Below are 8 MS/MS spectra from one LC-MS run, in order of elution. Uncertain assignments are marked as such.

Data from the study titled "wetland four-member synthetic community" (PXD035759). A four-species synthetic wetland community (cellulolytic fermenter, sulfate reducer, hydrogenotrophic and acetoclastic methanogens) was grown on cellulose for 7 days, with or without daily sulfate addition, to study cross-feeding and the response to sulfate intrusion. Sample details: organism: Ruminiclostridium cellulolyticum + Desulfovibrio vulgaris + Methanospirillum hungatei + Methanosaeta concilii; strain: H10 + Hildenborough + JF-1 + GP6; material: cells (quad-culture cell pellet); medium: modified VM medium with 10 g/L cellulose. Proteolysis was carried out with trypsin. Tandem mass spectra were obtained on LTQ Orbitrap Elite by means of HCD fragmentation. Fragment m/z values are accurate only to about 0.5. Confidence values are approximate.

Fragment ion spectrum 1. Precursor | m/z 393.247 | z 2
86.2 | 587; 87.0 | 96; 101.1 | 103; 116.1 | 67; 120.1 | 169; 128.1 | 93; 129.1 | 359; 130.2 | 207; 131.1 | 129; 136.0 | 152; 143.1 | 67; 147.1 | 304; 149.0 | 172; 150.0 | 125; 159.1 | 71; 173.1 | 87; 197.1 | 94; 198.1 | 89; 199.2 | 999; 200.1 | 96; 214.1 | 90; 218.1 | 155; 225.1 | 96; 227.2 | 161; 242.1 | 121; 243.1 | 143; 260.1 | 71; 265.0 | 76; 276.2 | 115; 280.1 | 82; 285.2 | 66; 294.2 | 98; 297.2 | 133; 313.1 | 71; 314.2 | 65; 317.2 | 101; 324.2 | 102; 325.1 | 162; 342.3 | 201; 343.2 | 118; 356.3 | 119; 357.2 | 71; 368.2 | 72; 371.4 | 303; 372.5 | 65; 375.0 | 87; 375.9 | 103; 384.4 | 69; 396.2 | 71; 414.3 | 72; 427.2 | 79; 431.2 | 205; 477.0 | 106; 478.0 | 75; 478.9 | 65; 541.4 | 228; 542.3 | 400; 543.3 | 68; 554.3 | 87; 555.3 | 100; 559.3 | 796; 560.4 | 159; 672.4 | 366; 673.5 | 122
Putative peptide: LIQNVAK 98%
Interpreted peaks: 129.1 y1-H2O+ | 147.1 y1+ | 199.2 a2+ | 218.1 y2+ | 227.2 b2+ | 317.2 y3+ | 414.3 y4-NH3+ | 431.2 y4+ | 542.3 y5-NH3+ | 543.3 y5-NH3+ 13C | 559.3 y5+ | 560.4 y5+ 13C | 672.4 y6+ | 673.5 y6+ 13C

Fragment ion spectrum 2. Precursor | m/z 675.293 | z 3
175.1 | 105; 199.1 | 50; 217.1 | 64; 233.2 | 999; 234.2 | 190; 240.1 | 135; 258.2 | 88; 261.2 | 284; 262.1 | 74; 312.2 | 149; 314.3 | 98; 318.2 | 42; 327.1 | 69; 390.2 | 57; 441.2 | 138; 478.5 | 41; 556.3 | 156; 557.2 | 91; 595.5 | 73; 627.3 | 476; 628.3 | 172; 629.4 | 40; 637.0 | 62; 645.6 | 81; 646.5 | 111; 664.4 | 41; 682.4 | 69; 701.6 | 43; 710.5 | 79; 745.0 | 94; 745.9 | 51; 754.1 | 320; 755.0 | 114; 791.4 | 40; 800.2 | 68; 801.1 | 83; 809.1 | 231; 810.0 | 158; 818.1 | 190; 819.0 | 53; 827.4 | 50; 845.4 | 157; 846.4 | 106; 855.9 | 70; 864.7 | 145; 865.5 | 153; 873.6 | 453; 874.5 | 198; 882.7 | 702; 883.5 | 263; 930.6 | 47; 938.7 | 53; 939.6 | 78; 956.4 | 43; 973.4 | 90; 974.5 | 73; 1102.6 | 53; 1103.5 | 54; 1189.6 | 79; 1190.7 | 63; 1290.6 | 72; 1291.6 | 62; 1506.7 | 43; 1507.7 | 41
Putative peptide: no confident match

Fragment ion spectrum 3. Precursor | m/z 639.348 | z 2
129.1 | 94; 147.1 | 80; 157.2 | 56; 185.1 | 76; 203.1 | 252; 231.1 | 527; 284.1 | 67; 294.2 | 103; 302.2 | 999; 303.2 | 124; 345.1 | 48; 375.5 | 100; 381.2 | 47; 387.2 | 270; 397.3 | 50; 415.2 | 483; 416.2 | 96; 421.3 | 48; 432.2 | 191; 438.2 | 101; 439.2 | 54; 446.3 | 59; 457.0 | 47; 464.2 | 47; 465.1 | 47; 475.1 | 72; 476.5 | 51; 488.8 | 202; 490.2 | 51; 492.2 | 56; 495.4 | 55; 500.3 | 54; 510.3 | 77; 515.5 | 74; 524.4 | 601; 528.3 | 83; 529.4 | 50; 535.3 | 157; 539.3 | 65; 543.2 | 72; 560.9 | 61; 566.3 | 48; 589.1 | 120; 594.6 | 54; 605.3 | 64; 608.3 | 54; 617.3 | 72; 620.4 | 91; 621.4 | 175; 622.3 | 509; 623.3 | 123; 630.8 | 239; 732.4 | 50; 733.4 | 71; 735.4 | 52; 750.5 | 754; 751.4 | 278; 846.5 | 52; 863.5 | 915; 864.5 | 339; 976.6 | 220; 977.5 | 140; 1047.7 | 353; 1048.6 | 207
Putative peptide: TEAIIQSMTRK 99%
Interpreted peaks: 129.1 y1-H2O+ | 147.1 y1+ | 203.1 a2+ | 231.1 b2+ | 284.1 b3-H2O+ | 302.2 b3+ | 387.2 a4+ or y3-NH3+ | 397.3 b4-H2O+ | 415.2 b4+ | 416.2 b4+ 13C | 432.2 y7++ | 488.8 y8++ | 500.3 a5+ | 510.3 b5-H2O+ | 524.4 y9++ | 528.3 b5+ | 535.3 y4+ | 589.1 y10++ | 605.3 y5-NH3+ | 622.3 y5+ | 623.3 y5+ 13C | 732.4 y6-H2O+ | 733.4 y6-NH3+ | 750.5 y6+ | 751.4 y6+ 13C | 863.5 y7+ | 864.5 y7+ 13C | 976.6 y8+ | 977.5 y8+ 13C | 1047.7 y9+ | 1048.6 y9+ 13C

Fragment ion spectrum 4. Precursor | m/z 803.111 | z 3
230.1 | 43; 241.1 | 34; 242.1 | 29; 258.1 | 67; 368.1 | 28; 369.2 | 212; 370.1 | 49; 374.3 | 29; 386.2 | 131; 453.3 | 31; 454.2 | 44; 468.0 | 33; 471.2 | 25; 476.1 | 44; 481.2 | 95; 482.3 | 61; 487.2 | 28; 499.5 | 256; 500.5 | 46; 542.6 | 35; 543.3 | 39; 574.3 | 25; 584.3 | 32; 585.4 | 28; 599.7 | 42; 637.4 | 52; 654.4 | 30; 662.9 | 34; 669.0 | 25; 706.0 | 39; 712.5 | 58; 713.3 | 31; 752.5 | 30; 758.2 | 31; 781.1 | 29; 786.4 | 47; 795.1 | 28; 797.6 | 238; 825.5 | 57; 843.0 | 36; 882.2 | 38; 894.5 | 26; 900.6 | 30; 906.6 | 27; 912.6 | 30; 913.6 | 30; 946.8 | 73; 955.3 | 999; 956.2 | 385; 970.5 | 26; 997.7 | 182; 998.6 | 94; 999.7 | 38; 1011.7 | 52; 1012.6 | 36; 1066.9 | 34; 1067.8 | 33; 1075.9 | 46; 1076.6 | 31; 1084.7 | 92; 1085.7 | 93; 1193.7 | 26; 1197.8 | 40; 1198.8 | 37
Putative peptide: QEQIPQSTGLQLSPGIEQVKVK 90%
Interpreted peaks: 241.1 b2-NH3+ | 258.1 b2+ | 369.2 b3-NH3+ | 370.1 b3-NH3+ 13C | 374.3 y3+ | 386.2 b3+ | 481.2 b4-H2O+ | 499.5 y9++ or y14+++ | 706.0 b13++ | 712.5 y6-H2O+ | 825.5 y7-H2O+ | 900.6 y8+ | 906.6 y17++ | 912.6 b8+ | 955.3 y18++ | 997.7 y9+ | 998.6 y9+ 13C | 1011.7 y19++ | 1084.7 y10+ | 1197.8 y11+ | 1198.8 y11+ 13C

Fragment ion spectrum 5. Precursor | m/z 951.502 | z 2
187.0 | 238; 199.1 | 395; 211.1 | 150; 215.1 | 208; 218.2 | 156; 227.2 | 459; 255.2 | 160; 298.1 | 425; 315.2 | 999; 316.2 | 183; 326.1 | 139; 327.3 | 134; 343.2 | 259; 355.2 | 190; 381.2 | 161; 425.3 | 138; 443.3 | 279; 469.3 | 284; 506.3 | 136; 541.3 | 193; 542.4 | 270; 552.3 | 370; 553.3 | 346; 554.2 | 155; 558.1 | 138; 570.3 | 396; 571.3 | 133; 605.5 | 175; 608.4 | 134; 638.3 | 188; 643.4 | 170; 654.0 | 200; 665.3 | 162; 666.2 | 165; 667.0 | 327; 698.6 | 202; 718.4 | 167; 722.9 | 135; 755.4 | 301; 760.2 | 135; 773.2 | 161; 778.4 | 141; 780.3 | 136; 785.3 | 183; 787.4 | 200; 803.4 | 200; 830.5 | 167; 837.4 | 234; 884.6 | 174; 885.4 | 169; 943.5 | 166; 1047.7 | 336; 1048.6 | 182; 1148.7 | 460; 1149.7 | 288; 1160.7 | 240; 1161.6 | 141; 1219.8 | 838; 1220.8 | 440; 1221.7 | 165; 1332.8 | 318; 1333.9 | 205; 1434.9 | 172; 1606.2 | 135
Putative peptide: unknown

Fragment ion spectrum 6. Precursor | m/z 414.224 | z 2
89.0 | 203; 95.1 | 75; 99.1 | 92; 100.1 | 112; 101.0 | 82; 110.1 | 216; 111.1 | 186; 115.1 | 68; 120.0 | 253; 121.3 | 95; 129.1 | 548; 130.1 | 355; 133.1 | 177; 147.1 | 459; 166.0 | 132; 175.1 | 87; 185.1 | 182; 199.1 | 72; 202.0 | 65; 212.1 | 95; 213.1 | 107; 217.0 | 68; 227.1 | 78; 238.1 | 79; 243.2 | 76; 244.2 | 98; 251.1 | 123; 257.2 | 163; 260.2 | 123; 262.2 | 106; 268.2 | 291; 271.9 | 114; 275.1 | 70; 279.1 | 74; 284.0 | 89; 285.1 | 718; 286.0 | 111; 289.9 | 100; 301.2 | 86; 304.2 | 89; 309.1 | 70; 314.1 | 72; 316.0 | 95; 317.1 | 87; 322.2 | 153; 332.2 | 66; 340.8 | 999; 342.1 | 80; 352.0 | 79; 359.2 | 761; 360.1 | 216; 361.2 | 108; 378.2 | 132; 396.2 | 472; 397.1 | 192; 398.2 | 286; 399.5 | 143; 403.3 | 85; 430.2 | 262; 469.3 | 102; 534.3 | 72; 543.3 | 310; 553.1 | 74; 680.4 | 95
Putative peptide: none found

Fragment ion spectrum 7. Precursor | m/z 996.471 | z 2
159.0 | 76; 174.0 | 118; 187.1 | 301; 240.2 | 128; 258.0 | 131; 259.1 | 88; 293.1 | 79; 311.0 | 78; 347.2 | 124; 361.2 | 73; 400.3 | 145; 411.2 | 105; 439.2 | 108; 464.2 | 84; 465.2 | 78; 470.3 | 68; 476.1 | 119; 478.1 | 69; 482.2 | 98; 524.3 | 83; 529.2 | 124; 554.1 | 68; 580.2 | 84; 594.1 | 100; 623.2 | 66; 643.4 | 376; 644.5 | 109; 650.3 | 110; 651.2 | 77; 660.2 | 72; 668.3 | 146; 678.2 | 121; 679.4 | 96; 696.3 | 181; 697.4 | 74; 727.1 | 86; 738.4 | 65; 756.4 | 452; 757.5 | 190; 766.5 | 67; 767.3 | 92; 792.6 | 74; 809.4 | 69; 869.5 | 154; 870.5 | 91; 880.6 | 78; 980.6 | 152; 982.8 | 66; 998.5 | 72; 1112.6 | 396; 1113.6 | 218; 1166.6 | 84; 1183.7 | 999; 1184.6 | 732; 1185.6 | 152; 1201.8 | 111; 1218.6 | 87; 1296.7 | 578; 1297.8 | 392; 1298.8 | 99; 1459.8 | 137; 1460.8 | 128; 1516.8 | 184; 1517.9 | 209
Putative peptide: unknown

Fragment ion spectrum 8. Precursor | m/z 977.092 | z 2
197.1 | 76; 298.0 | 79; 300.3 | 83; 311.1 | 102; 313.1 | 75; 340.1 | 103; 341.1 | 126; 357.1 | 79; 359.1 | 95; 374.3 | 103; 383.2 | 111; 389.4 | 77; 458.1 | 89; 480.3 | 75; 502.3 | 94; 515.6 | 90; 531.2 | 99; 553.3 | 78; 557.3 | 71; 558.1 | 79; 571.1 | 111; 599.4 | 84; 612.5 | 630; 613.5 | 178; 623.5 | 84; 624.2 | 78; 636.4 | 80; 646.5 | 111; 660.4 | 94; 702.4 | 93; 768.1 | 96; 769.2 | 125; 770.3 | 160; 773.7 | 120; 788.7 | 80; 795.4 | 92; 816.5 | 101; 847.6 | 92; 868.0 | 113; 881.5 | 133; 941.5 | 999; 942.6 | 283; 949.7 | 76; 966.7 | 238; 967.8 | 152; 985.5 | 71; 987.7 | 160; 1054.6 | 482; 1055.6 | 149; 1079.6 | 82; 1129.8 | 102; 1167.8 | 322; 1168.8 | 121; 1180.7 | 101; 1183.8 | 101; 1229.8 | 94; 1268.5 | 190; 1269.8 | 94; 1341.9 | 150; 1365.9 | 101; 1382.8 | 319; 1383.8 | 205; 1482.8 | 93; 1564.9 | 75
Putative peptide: KFLLGTITLPVGTPPITGK 99%
Interpreted peaks: 389.4 b3+ | 502.3 b4+ | 612.5 y6+ | 613.5 y6+ 13C | 660.4 b6+ | 773.7 b7+ | 949.7 y10-NH3+ | 966.7 y10+ | 967.8 y10+ 13C | 987.7 b9+ | 1079.6 y11+ | 1180.7 y12+ | 1183.8 b11+ | 1341.9 b13+ | 1564.9 y16+